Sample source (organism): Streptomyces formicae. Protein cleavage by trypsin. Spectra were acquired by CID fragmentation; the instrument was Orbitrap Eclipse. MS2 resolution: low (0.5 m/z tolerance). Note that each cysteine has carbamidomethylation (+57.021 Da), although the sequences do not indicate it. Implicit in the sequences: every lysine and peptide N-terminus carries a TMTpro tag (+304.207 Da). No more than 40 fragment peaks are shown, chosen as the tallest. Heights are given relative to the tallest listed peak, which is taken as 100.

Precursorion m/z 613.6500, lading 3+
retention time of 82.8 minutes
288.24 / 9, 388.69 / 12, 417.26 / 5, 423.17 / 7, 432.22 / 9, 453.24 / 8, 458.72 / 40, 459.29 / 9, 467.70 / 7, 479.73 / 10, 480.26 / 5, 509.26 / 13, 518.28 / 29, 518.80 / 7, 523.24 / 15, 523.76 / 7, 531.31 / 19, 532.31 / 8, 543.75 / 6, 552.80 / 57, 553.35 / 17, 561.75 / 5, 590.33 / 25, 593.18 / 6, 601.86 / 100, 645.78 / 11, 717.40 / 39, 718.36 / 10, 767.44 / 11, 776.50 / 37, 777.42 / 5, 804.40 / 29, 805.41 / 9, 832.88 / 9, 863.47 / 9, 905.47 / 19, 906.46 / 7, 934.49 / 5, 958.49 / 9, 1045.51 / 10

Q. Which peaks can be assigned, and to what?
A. 288.24 y2+, 417.26 y3+, 531.31 y4+, 717.40 y5+, 804.40 y6+, 905.47 y7+, 453.24 y7++, 590.33 b3+, 388.69 b4++, 863.47 b5+, 432.22 b5++, 934.49 b6+, 467.70 b6++, 518.28 b7++, 561.75 b8++, 832.88 b12++, 958.49 y8-H2O+, 479.73 y8-H2O++, 1045.51 y9-H2O+, 523.24 y9-H2O++, 458.72 b6-H2O++, 509.26 b7-H2O++, 552.80 b8-H2O++, 645.78 b9-H2O++, 767.44 b11-H2O++, 776.50 b11++ or b4+, 718.36 y5+ 13C, 805.41 y6+ 13C, 906.46 y7+ 13C

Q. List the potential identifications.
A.
  ADVWSATSWNELR - 0.99